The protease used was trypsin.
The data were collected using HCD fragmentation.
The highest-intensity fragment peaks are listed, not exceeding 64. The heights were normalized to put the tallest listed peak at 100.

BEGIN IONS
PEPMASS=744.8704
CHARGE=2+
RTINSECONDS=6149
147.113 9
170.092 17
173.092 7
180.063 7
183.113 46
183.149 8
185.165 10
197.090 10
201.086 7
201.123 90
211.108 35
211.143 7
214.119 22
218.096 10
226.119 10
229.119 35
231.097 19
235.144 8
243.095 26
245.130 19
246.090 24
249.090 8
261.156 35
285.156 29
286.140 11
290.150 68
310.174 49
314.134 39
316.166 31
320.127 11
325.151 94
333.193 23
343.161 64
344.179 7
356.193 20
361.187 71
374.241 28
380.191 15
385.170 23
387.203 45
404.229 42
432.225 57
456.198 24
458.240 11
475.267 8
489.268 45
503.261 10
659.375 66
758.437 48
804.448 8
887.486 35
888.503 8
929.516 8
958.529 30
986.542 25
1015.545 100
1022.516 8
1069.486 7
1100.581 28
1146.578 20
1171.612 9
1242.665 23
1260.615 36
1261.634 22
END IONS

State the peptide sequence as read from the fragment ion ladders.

The 2+ precursor at m/z 744.8704 corresponds to a neutral mass of 1487.726 Da.

y fragments, read from the C-terminus, starting with one water and one proton (19.018):
y1 147.113: +128.095 = K
y2 261.156: +114.043 = N
y3 374.241: +113.085 = L/I
y4 489.268: +115.027 = D
y6 659.375: +170.107 = a gap (could be A + V, or G + L/I, in either order)
y7 758.437: +99.062 = V
y8 887.486: +129.049 = E
y9 958.529: +71.043 = A
y10 1015.545: +57.016 = G
y11 1146.578: +131.033 = M
y12 1260.615: +114.037 = N
What remains between the final y ion and the whole peptide (MH+)? 228.12 = a gap (could be D + L/I, or E + V, in either order)

b fragments, read from the N-terminus, starting with one proton (1.007):
b2 229.119: +228.112 = a gap (could be D + L/I, or E + V, or M + P, in either order)
b3 343.161: +114.042 = N

Reading, N- to C-terminus: [228.112 Da]NMGAEV[170.107 Da]DLNK (unresolved stretches are given as masses). L stands for leucine or isoleucine, which have the same mass.

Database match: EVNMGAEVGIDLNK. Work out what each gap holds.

228.112 = EV (calculated 228.111)
170.107 = GI (calculated 170.106)
Calculated mass 1487.729 Da; observed 1487.726 Da.

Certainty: 99%
Interpreted peaks:
| m/z | ion |
|---|---|
| 1015.545 | y10 |
| 325.151 | b3-H2O |
| 201.123 | a2 |
| 659.375 | y6 |
| 343.161 | b3 |
| 758.437 | y7 |
| 489.268 | y4 |
| 1260.615 | y12 |
| 261.156 | y2 |
| 887.486 | y8 |
| 229.119 | b2 |
| 211.108 | b2-H2O |
| 958.529 | y9 |
| 374.241 | y3 |
| 456.198 | b4-H2O |
| 246.090 | NM internal |
| 214.119 | VN internal |
| 1146.578 | y11 |
| 286.140 | EVG internal |
| 218.096 | NM-CO internal |
| 147.113 | y1 |
| 173.092 | AE-CO internal |
| 201.086 | AE internal |